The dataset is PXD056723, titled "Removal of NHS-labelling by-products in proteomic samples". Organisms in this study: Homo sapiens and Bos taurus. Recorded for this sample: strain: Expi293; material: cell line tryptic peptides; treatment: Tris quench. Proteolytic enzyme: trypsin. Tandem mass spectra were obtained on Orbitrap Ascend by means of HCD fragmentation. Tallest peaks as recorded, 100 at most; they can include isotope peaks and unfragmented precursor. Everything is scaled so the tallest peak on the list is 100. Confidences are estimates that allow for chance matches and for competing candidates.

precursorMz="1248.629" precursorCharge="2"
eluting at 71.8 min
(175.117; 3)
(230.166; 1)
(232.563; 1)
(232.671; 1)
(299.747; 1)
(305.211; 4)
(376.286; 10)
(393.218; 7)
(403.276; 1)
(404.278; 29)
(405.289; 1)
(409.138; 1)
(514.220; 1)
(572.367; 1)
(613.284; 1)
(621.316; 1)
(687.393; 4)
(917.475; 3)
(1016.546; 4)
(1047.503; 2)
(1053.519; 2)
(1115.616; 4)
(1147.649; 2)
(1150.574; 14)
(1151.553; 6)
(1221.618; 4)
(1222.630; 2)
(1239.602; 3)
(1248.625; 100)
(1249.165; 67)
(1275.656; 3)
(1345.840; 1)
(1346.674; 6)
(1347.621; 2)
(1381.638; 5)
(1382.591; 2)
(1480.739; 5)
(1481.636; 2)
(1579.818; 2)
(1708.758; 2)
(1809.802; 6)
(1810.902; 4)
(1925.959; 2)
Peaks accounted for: 175.117 y1; 393.218 y3; 621.316 y5; 1053.519 y9; 1150.574 y10; 1221.618 y11; 1381.638 y12; 404.278 b1; 572.367 b3; 687.393 b4; 917.475 b6; 1016.546 b7; 1115.616 b8; 1275.656 b9; 1346.674 b10; 376.286 a1; 1239.602 prec-H2O²⁺; 1248.625 prec²⁺; 305.211 tag ion; 1222.630 y11 M+1
Best match: [+304.2071]-VPADTEVVC[+57.0215]APPTAYIDFAR - 0.99
Mods: a TMTpro tag on the N-terminus and carbamidomethylation on C9 | Molecular formula: C106[13C]7H175N25[15N]2O34S | Calculated mass: 2495.2691 Da | Backbone bonds with an ion: 12 of 19 | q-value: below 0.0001 | Measured neutral mass: 2495.243 Da